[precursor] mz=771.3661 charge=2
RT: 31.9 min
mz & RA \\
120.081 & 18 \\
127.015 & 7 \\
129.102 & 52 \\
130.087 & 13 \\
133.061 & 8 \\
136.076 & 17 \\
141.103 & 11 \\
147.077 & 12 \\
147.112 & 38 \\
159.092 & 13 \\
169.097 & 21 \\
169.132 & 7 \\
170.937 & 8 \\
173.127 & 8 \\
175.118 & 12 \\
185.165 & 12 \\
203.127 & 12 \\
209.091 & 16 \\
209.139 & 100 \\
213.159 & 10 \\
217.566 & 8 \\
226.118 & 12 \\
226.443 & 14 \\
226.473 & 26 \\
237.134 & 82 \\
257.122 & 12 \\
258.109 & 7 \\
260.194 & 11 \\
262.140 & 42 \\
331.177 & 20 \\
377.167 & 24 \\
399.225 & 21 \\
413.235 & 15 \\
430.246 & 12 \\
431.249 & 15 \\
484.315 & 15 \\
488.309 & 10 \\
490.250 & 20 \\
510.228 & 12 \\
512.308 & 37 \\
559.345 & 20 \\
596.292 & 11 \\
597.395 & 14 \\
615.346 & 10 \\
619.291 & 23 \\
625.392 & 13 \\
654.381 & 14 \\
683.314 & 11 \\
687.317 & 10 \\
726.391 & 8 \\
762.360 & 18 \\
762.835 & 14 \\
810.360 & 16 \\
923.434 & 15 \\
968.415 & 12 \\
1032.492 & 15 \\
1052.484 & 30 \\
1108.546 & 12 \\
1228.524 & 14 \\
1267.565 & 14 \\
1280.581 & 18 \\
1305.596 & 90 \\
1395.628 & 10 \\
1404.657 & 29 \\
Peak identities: y1 147.112, y2 262.140, y3 377.167, y4 490.250, y5 619.291, y8 1032.492, y11 1305.596, y12 1404.657, b2 237.134, b5 510.228, b7 810.360, b8 923.434, b9 1052.484, b11 1280.581, b12 1395.628, y1-18 129.102, y1-17 130.087, a2 209.139, prec-18(2+) 762.360, immonium W 159.092
Leading candidate: HVGTDWNIEIDDK (confidence 99%)
Molecular formula: C67H100N18O24; Calculated mass: 1540.7158 Da; Precursor error: +1.2 ppm; Bonds covered: 9 of 12; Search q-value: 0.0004; Observed mass: 1540.718 Da

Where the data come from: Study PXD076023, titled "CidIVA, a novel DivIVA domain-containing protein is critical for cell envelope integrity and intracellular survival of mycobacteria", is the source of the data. Sample conditions: organism: Mycobacterium smegmatis; material: cell lysate immunoprecipitate; treatment: anti-FLAG pull-down; time: 12 h growth. Proteolysis was carried out with trypsin. Precursors were fragmented using HCD; instrument: orbitrap.